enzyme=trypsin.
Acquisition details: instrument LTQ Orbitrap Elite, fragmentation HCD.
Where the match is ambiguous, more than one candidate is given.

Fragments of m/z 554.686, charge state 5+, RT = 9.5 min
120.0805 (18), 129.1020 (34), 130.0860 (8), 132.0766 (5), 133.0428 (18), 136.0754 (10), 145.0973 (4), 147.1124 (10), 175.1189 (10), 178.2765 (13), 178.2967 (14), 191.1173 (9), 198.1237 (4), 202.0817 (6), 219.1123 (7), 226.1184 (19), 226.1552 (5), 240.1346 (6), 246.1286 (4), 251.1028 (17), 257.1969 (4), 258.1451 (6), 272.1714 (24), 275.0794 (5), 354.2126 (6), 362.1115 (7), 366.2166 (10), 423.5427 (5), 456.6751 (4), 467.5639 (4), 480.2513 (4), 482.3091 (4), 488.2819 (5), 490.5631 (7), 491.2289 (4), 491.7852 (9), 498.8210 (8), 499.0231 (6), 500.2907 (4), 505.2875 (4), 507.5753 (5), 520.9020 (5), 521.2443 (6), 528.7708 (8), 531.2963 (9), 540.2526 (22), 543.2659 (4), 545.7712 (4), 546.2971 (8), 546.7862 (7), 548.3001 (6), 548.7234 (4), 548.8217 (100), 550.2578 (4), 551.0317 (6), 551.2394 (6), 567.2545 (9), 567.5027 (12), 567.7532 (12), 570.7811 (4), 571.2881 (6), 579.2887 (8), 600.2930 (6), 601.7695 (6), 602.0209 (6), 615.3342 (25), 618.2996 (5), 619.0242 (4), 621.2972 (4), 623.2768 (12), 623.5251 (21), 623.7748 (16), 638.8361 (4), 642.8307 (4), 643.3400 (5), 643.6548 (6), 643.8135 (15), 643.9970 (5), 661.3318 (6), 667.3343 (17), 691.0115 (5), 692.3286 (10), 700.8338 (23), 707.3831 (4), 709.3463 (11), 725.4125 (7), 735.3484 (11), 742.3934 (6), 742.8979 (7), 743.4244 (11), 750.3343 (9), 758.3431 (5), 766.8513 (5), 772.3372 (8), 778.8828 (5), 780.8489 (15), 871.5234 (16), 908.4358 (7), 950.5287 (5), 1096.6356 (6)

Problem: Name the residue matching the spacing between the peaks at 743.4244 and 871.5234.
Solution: Spacing 128.0990 -> lysine (K), residue mass 128.0950.

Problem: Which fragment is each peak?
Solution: 147.1124 = y1 +K; 615.3342 = y5; 743.4244 = y6 +K; 871.5234 = y7 +K; 500.2907 = y8++ +Q; 1096.6356 = y9 +P; 548.8217 = y9++; 366.2166 = y9+++; 742.3934 = y12++ +NC[+57.0215]I; 202.0817 = b2 +SN; 362.1115 = b3 +C[+57.0215]; 618.2996 = b5 +KK; 528.7708 = b9++; 579.2887 = b10++ +T; 643.8135 = b11++ +E; 700.8338 = b12++ +N; 467.5639 = b12+++; 780.8489 = b13++ +C[+57.0215]; 520.9020 = b13+++; 129.1020 = y1-H2O; 130.0860 = y1-NH3; 258.1451 = y2-H2O; 725.4125 = y6-H2O; 491.7852 = y8-NH3++; 600.2930 = b5-H2O; 570.7811 = b10-NH3++; 692.3286 = b12-NH3++; 772.3372 = b13-NH3++; 354.2126 = int PQK; 482.3091 = int PQKK; 133.0428 = C(cam) immonium; 742.8979 = y12++ iso1

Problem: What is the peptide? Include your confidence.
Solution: SNC[+57.0215]KKPLNNTENC[+57.0215]IPQKKPELEK, probability 99%